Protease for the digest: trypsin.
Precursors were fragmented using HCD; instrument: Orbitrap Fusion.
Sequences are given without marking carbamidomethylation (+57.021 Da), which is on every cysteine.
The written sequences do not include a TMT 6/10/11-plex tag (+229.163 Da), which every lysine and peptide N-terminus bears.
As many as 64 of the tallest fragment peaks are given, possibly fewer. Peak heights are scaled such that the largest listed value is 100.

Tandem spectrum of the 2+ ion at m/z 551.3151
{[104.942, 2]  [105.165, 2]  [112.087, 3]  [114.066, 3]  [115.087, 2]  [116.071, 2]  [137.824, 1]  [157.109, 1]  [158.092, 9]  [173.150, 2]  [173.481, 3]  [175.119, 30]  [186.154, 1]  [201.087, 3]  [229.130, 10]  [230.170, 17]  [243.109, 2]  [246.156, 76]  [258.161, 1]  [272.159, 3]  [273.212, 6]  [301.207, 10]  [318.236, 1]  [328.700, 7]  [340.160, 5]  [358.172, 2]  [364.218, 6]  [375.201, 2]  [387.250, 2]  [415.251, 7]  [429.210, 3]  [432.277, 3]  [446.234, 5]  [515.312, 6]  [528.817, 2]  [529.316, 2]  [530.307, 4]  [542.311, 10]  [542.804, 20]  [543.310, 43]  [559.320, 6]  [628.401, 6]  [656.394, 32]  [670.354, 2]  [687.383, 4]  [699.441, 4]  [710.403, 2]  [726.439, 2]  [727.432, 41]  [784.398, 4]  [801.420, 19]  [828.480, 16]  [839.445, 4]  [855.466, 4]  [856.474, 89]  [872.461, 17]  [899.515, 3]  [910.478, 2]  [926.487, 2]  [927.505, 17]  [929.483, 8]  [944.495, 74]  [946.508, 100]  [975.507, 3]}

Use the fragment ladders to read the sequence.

The precursor's neutral mass is 1100.616 Da, given m/z 551.3151 and charge 2+.

y series (read from the C-terminus; start 19.018, water plus a proton):
y1 175.119: +156.101 = R
y2 246.156: +71.037 = A
y3 375.201: +129.045 = E
y4 446.234: +71.033 = A
y5 559.320: +113.086 = L/I
y6 687.383: +128.063 = Q
y7 801.420: +114.037 = N
Between the last y ion and the whole peptide (MH+): 300.20 = A with the terminal +229.16

b series | from N-terminus | start H+ (1.007):
b1 301.207: +300.200 = A with the terminal +229.16
b2 415.251: +114.044 = N
b3 543.310: +128.059 = Q
b4 656.394: +113.084 = L/I
b5 727.432: +71.038 = A
b6 856.474: +129.042 = E
b7 927.505: +71.031 = A
Spacing between the final b ion and MH+ minus water: 156.11 = R

For the matched peptide, ANQLAEAR, the calculated mass is 1100.614 Da. The ladders do not distinguish L from I.

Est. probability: 0.99
Fragment ions: imm. R-NH3 112.09; y(1)-H2O+ 157.11; y(1)-NH3+ 158.09; y(1)+ 175.12; int AE 201.09; y(2)-NH3+ 229.13; tag ion 230.17; int NQ 243.11; y(2)+ 246.16; a(1)+ 273.21; b(1)+ 301.21; y(3)-NH3+ 358.17; y(3)+ 375.20; b(2)+ 415.25; y(4)-NH3+ 429.21; y(4)+ 446.23; a(3)+ 515.31; precursor-H2O++ 542.31; precursor-NH3++ 542.80; b(3)+ 543.31; y(5)+ 559.32; a(4)+ 628.40; b(4)+ 656.39; y(6)-NH3+ 670.35; y(6)+ 687.38; b(5)-NH3+ 710.40; b(5)+ 727.43; y(7)-NH3+ 784.40; y(7)+ 801.42; a(6)+ 828.48; b(6)-NH3+ 839.45; b(6)+ 856.47; a(7)+ 899.52; b(7)-NH3+ 910.48; b(7)+ 927.51